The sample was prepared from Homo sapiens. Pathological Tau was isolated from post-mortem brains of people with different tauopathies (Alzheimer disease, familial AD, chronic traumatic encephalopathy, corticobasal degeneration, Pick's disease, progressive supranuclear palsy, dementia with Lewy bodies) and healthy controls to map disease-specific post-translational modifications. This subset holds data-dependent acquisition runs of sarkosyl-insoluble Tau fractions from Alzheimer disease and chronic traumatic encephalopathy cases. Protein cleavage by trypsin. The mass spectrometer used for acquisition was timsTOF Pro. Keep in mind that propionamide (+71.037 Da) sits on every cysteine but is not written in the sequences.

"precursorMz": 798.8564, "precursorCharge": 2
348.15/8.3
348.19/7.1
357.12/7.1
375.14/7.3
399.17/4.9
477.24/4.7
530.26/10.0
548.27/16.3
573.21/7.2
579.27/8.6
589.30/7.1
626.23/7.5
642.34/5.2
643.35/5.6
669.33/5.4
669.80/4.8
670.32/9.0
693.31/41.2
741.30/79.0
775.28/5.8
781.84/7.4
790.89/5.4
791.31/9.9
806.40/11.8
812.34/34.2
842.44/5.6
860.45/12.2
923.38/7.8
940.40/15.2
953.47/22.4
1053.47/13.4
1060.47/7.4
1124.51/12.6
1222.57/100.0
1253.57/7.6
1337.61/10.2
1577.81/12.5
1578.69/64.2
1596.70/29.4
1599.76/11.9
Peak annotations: y(5) at 579.27, y(6) at 693.31, y(7) at 806.40, y(8) at 953.47, y(8)++ at 477.24, y(11) at 1222.57, y(12) at 1337.61, b(3) at 375.14, b(7) at 791.31, b(3)-H2O at 357.12, b(6)-H2O at 626.23, precursor at 1596.70, internal-PGDFI at 530.26
Rank 1: QMDPGDFINSSETR (confidence 0.90)
PTMs: none; Precursor error: +6.0 ppm; Intensity explained: 41%; Cleavages seen: 6 of 13; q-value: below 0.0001; Protein match: CLIP-associating protein 2 (CLASP2, O75122); Residues: 806-819; Organism: Homo sapiens; Measured neutral mass: 1595.698 Da; Stretches of unproven order: Q1-M2, P4-D6, S10-R14